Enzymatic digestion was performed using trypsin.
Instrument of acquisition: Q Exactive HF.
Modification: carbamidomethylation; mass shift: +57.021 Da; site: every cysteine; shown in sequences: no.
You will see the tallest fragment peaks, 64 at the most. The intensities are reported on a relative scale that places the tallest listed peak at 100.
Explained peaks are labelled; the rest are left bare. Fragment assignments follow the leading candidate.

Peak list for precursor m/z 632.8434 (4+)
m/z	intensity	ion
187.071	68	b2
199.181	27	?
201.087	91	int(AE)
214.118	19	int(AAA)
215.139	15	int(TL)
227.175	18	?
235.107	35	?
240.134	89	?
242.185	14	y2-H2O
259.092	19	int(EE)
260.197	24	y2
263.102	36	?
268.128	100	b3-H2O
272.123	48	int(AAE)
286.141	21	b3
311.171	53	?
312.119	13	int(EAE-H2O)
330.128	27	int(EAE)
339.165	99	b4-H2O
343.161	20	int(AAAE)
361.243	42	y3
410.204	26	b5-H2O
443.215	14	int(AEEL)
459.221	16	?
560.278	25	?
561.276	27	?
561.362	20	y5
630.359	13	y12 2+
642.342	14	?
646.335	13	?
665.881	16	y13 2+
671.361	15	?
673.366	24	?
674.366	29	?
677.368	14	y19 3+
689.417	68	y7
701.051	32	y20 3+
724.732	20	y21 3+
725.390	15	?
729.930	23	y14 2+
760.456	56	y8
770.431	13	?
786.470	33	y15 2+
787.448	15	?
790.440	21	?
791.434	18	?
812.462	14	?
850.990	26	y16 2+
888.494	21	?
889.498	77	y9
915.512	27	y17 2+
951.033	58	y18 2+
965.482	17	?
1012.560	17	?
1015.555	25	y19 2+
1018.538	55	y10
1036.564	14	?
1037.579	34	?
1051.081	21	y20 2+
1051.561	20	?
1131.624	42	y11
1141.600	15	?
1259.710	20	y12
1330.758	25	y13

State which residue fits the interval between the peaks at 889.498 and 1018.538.
The gap equals 129.040 and corresponds to glutamate (E), which has a residue mass of 129.043.

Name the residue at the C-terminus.
Lysine, symbol K.

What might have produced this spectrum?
{"EGVAAAEAEELKAKLEEAGATVTLK": "99%"}

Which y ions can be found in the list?
y2, y3, y5, y7, y8, y9, y10, y11, y12, y13, y14, y15, y16, y17, y18, y19, y20 and y21.

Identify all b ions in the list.
b2 and b3.